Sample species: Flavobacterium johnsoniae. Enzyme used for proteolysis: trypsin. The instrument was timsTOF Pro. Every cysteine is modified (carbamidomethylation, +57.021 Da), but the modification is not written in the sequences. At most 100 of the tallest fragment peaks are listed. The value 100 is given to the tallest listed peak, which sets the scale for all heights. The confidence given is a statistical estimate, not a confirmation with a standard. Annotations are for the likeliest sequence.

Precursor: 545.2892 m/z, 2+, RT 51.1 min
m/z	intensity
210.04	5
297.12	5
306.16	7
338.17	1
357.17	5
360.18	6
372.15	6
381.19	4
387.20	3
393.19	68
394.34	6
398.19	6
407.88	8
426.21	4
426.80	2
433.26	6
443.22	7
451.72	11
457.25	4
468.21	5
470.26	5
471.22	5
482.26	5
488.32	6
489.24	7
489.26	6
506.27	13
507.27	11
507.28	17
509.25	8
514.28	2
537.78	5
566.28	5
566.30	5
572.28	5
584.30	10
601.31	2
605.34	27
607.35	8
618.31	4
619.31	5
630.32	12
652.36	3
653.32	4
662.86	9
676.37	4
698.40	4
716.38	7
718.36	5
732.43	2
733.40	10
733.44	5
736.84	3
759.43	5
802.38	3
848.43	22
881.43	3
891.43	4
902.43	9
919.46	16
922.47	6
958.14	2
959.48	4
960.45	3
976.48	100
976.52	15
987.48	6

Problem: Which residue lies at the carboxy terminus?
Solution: It is arginine (R).

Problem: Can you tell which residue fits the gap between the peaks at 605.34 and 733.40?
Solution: The two peaks differ by 128.06; this matches glutamine (Q), residue mass 128.06.

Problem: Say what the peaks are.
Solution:
306.16 y2 +MR
393.19 y3 +S
506.27 y4 +L
605.34 y5 +V
733.40 y6 +Q
848.43 y7 +D
919.46 y8 +A
976.48 y9 +G
357.17 b4
584.30 b6 +QV
489.24 y4-NH3
902.43 y8-NH3
451.72 y8-NH3++
468.21 b5-NH3
372.15 internal GADQ

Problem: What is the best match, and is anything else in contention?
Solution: IGADQVLSMR
Confidence in the match: 0.99